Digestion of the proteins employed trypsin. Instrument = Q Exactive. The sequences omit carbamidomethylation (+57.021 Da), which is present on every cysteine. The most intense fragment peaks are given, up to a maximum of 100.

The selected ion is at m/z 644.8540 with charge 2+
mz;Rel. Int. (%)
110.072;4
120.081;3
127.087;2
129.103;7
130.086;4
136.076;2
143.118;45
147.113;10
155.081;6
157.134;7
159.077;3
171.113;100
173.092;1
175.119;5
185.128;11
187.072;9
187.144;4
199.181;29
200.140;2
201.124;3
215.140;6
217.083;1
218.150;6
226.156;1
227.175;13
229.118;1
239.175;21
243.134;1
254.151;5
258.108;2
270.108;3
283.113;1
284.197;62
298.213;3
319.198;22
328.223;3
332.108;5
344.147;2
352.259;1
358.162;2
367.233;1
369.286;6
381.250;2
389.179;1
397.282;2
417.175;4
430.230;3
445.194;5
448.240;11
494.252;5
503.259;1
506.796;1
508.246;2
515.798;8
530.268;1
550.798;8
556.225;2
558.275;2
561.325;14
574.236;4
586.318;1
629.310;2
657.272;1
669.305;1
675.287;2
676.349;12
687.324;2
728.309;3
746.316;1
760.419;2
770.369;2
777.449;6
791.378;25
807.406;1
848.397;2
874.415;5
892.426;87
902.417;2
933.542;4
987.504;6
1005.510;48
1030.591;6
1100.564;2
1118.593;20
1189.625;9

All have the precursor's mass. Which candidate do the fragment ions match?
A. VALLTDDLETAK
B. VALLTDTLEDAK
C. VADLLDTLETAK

A fits best. Matched fragment ions of the b and y series: 15 for A, 12 for B and 8 for C.

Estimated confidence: 99%
Assigned peaks:
m/z 147.113: y1
m/z 218.150: y2
m/z 319.198: y3
m/z 448.240: y4
m/z 561.325: y5
m/z 676.349: y6
m/z 791.378: y7
m/z 892.426: y8
m/z 1005.510: y9
m/z 503.259: y9++
m/z 1118.593: y10
m/z 1189.625: y11
m/z 171.113: b2
m/z 284.197: b3
m/z 397.282: b4
m/z 129.103: y1-H2O
m/z 130.086: y1-NH3
m/z 200.140: y2-H2O
m/z 201.124: y2-NH3
m/z 430.230: y4-H2O
m/z 874.415: y8-H2O
m/z 987.504: y9-H2O
m/z 494.252: y9-H2O++
m/z 550.798: y10-H2O++
m/z 586.318: y11-H2O++
m/z 143.118: a2
m/z 369.286: a4
m/z 155.081: internal TA-H2O
m/z 157.134: internal AL-CO
m/z 173.092: internal TA
m/z 185.128: internal AL
m/z 187.144: internal LT-CO
m/z 199.181: internal LL-CO
m/z 215.140: internal LT
m/z 217.083: internal TD
m/z 227.175: internal LL
m/z 229.118: internal DL
m/z 243.134: internal LE
m/z 298.213: internal ALL
m/z 328.223: internal LLT
m/z 332.108: internal TDD
m/z 344.147: internal DDL
m/z 358.162: internal DLE
m/z 445.194: internal LTDD